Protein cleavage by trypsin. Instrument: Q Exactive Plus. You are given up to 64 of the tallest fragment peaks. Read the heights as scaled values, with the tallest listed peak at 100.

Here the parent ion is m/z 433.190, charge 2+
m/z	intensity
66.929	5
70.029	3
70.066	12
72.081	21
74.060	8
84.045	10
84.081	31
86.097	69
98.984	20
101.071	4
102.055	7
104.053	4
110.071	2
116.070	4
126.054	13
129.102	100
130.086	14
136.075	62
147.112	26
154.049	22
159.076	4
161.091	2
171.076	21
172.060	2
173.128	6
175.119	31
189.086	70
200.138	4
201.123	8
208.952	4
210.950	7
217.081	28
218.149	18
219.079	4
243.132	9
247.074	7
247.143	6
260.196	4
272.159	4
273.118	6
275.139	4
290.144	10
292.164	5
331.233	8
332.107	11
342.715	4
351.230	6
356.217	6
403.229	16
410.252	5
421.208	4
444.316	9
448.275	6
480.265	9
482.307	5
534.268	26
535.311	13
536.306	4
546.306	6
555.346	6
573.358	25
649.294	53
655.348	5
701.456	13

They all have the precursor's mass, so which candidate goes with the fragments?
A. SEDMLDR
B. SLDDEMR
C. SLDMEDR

Chosen: A (SEDMLDR).

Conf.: high, 99%
Annotated peaks: Imm-E-H2O at 84.045; Imm-L/I at 86.097; Imm-E at 102.055; Imm-M at 104.053; y1 at 175.119; a2 at 189.086; b2 at 217.081; y2-NH3 at 273.118; y2 at 290.144; b3 at 332.107; y3 at 403.229; y4 at 534.268; y5 at 649.294